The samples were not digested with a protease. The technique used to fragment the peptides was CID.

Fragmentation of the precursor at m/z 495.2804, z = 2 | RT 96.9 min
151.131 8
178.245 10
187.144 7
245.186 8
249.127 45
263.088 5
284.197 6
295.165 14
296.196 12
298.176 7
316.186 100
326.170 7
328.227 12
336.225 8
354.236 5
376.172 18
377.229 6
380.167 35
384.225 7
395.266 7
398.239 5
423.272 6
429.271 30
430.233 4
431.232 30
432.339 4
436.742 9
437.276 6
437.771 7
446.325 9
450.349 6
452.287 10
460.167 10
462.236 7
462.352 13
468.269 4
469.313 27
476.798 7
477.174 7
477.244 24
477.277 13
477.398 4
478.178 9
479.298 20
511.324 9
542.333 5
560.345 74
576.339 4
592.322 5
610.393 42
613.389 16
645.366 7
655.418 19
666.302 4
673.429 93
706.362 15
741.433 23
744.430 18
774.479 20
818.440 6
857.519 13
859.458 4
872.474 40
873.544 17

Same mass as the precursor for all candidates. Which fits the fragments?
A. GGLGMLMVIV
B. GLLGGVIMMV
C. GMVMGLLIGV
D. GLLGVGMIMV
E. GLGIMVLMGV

Candidate B. Number of matched b and y ions: 1 for A, 9 for B, 1 for C, 5 for D and 1 for E.

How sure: firm
Ion assignments: {"249.127": "y2", "284.197": "b3", "376.172": "internal IMM", "380.167": "y3", "398.239": "b5", "479.298": "b6-H2O", "592.322": "y5", "610.393": "b7", "706.362": "y7", "741.433": "b8", "872.474": "b9"}
Likely interfering peptide: ILSVFIPSL [z=2] - y3 316.186, y4 429.271, b5 560.345, y5 576.339, b6 673.429, b8 857.519